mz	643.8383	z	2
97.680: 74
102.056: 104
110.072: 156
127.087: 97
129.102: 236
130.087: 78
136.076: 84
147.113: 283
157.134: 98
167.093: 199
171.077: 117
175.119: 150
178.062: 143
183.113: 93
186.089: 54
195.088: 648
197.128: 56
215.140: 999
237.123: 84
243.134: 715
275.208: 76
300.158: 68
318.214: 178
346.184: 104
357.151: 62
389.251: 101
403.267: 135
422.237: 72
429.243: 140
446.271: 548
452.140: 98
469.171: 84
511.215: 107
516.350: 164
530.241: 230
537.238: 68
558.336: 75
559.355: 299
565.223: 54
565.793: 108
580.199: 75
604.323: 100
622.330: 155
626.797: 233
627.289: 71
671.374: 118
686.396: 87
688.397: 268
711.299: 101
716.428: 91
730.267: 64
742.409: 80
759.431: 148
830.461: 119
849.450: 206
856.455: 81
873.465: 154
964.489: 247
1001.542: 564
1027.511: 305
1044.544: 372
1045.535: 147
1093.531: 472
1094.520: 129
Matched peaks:
147.113 y1
318.214 y2
389.251 y3
446.271 y4
559.355 y5
688.397 y6
759.431 y7
1044.544 y10
243.134 b2
300.158 b3
129.102 y1-H2O
130.087 y1-NH3
429.243 y4-NH3
671.374 y6-NH3
742.409 y7-NH3
856.455 y8-NH3
1027.511 y10-NH3
511.215 b5-NH3
711.299 b7-NH3
215.140 a2
186.089 int. NA
357.151 int. GNNA
102.056 immonium E
Plausible peptides:
#1 LEGNNAELGAK(carb)K, probability 90%
Modifications: carbamylation on K11; Calculated monoisotopic mass: 1285.6626 Da; Precursor mass error: -0.5 ppm; Intensity explained: 47%; Bonds covered: 9 of 11; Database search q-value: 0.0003; Protein: Succinate--CoA ligase [ADP-forming] subunit beta (sucC, A0A144D5Q5); Protein's organism: Enterobacter cloacae; Neutral mass: 1285.662 Da; Residues the ladder does not order: L1-E2

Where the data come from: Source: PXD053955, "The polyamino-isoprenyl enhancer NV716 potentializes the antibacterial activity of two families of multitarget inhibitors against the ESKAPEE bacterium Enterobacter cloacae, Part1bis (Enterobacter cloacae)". Material from Enterobacter cloacae was analysed. Sample conditions: strain: ATCC 23355; material: cell lysate; extract: streptavidin enrichment of click-labelled proteins. The peptides come from proteins digested with trypsin. Note that the instrument was Q Exactive Plus. Where isotope peaks gave a fragment's charge, it was converted to its singly charged m/z.